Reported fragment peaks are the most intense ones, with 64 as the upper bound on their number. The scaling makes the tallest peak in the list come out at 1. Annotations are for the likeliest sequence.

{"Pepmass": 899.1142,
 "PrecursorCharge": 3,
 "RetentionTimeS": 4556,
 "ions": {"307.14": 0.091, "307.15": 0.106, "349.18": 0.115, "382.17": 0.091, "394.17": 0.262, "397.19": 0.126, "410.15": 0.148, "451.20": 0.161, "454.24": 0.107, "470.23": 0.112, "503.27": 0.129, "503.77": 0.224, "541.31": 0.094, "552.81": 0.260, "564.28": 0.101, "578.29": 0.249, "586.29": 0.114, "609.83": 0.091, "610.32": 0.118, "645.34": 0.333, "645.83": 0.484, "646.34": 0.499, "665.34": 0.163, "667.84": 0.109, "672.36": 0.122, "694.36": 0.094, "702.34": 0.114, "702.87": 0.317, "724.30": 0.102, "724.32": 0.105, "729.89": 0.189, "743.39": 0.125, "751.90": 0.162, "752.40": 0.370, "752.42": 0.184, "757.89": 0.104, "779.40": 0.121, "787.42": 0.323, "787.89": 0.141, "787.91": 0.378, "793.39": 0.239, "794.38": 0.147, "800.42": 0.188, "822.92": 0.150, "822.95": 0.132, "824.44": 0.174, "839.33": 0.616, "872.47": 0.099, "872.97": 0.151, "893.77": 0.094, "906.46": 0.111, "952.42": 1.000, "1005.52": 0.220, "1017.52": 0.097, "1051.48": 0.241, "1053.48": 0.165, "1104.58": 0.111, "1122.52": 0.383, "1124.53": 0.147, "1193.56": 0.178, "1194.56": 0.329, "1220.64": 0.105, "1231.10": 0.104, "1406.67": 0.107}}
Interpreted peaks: 307.15: y2, 394.17: y3, 451.20: y4, 564.28: y5, 724.32: y6, 839.33: y7, 952.42: y8, 1051.48: y9, 1122.52: y10, 1193.56: y11, 1406.67: y14, 578.29: b5, 665.34: b6, 793.39: b7, 397.19: b7++, 906.46: b8, 1005.52: b9, 503.27: b9++, 552.81: b10++, 609.83: b11++, 645.34: b12++, 751.90: b15++, 787.42: b16++, 822.92: b17++, 872.47: b18++, 1220.64: y24-NH3++, 743.39: b15-NH3++, 872.97: b18++ isotope
Best match: HTPELSQLVVNAGGVAAVIDC(cam)IGSC(cam)K - 99%
Theoretical neutral mass: 2694.3469 Da
Error: -9.7 ppm
Explained intensity: 50%
Backbone bonds with an ion: 18 of 25
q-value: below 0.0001
Neutral mass: 2694.321 Da
Order taken from the database: H1-L5, G13-V15, C25-K26

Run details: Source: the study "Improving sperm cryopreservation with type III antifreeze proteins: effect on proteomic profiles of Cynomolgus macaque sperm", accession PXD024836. The sample: organism: Macaca fascicularis; material: sperm. The digestion used trypsin. Data acquired on timsTOF Pro.